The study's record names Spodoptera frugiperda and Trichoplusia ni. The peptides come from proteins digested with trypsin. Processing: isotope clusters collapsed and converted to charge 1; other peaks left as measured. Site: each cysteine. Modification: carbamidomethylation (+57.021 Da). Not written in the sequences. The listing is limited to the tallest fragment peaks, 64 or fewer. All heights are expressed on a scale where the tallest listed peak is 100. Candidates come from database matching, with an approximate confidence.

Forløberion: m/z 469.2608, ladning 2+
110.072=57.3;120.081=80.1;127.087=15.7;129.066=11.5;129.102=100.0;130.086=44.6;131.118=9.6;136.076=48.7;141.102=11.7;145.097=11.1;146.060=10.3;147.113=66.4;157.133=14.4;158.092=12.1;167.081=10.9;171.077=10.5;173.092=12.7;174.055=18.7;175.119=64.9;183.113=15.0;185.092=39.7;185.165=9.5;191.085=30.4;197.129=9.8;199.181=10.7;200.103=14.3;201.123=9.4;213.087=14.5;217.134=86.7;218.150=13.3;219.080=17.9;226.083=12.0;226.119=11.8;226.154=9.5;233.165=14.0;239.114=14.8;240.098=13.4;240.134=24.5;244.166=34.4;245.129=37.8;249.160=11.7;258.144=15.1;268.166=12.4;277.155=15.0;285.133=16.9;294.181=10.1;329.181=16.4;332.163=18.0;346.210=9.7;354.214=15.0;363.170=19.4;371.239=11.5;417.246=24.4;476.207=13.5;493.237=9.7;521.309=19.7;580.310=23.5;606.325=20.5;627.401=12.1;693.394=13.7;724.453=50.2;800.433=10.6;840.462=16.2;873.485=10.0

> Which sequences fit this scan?
PFLYAQAK
Confidence in the match: near certain

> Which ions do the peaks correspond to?
m/z 147.113: y1
m/z 218.150: y2
m/z 346.210: y3
m/z 417.246: y4
m/z 580.310: y5
m/z 693.394: y6
m/z 840.462: y7
m/z 245.129: b2
m/z 129.102: y1-H2O
m/z 130.086: y1-NH3
m/z 201.123: y2-NH3
m/z 329.181: y3-NH3
m/z 217.134: a2
m/z 120.081: Imm-F
m/z 136.076: Imm-Y

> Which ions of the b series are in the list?
b2.

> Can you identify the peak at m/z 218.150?
mz=218.150; ion=y2; description=the last 2 residues (AK), charge 1+

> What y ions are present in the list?
y1, y2, y3, y4, y5, y6 and y7.